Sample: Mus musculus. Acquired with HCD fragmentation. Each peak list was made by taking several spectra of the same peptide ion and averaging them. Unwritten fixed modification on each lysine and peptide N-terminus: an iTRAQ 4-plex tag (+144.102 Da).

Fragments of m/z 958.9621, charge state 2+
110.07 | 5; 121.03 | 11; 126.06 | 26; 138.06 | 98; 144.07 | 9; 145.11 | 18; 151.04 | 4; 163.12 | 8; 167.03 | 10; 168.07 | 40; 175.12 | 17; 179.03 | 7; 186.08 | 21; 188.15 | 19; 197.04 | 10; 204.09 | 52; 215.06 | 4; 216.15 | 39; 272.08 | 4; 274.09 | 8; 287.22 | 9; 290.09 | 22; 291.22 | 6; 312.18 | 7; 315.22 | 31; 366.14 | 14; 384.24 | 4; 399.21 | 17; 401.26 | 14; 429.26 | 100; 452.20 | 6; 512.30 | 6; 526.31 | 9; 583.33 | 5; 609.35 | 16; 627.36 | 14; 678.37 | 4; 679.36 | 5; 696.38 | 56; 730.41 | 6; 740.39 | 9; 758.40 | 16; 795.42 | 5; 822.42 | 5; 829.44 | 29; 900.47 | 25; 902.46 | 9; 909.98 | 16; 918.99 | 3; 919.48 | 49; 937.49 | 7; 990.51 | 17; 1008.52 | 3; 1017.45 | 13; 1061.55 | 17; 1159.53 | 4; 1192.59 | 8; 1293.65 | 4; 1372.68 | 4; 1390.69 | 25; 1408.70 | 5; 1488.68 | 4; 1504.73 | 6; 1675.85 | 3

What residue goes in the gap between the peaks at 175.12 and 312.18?
The interval measures 137.06 and matches histidine (H), residue mass 137.06.

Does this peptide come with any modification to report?
Yes, it bears phosphorylation on S11.

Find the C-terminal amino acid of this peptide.
Arginine, symbol R.

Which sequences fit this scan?
AVNPTMAAPGS(+79.97)PSLSHR (0.99)

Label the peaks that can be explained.
110.07 immonium H | 145.11 cleaved tag | 175.12 y1 | 188.15 a1 | 216.15 b1 | 287.22 a2 | 312.18 y2 | 315.22 b2 | 399.21 y3 | 401.26 a3 | 429.26 b3 | 512.30 y4 | 526.31 b4 | 609.35 b5-H2O | 627.36 b5 | 678.37 y6-H2O | 679.36 y6-NH3 | 696.38 y6 | 730.41 a6 | 740.39 b6-H2O | 758.40 b6 | 822.42 y8-H3PO4 | 829.44 b7 | 900.47 b8 | 909.98 precursor-H3PO4²⁺ | 919.48 y9-H3PO4 | 990.51 y10-H3PO4 | 1017.45 y9 | 1061.55 y11-H3PO4 | 1159.53 y11 | 1192.59 y12-H3PO4 | 1293.65 y13-H3PO4 | 1390.69 y14-H3PO4 | 1488.68 y14 | 1504.73 y15-H3PO4

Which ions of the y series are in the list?
y1, y2, y3, y4, y6, y9, y11 and y14.

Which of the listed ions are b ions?
b1, b2, b3, b4, b5, b6, b7 and b8.

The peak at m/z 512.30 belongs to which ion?
The peak at m/z 512.30 is assigned to y4, which represents the last 4 residues (LSHR), charge 1+.